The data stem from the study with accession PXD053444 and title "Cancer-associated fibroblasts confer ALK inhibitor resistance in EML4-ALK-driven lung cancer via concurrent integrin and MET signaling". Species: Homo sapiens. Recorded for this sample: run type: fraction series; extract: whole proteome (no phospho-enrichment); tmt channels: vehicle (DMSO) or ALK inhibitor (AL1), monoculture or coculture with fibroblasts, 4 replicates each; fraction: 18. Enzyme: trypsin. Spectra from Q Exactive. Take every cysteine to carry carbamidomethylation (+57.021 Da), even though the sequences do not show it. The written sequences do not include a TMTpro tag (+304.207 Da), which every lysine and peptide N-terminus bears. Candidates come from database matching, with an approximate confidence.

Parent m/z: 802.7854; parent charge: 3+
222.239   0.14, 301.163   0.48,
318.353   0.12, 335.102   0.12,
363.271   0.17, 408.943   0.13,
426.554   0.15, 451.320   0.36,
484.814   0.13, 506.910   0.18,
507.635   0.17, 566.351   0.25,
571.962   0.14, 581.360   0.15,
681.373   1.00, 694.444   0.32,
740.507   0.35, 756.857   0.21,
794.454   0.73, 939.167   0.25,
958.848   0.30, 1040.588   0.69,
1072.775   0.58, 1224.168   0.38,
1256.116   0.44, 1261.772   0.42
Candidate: YILSGEGAGTIFVIDDK [0.90]
PTMs: only the fixed ones; Chemical formula: C98[13C]14H178N20[15N]4O33; Share of listed intensity explained: 42%; Backbone bonds with an ion: 7 of 16; Species: Homo sapiens
Fragment ions: 451.32 y1; 566.35 y2; 581.36 b2; 681.37 y3; 694.44 b3; 794.45 y4; 1040.59 y6